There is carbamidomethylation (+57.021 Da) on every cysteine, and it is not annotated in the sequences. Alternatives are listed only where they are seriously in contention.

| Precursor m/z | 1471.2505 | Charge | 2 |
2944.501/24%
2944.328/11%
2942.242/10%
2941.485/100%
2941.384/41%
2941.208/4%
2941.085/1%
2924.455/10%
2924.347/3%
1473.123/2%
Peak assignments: 2941.485 = p
Best hit: QNNNLIPGIATLYPHKYDIDANNQSK
How sure: 0.60
Other candidates: other, probability 0.40

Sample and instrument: Sample source (organism): Chryseobacterium nematophagum. Recorded for this sample: material: culture supernatant (secreted proteins); time: overnight culture; extract: TCA precipitation. Proteins were subjected to digestion with trypsin. The data come from timsTOF HT.